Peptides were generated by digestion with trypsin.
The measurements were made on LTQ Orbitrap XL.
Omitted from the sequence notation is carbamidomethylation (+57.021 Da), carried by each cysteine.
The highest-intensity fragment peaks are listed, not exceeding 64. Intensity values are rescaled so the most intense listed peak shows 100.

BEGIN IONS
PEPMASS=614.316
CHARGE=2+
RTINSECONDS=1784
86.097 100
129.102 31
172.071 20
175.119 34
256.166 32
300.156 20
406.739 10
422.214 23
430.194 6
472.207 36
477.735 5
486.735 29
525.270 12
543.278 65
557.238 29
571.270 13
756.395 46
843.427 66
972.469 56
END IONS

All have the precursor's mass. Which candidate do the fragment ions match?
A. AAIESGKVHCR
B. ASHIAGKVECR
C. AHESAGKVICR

AAIESGKVHCR, labeled A. Matched ions (b and y): 10 for A, 1 for B and 1 for C.

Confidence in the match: 0.99
Matched peaks:
86.097	immonium L/I
175.119	y1
256.166	b3
422.214	y7 2+
472.207	y3
477.735	y8-H2O 2+
486.735	y8 2+
543.278	y9 2+
571.270	y4
756.395	y6
843.427	y7
972.469	y8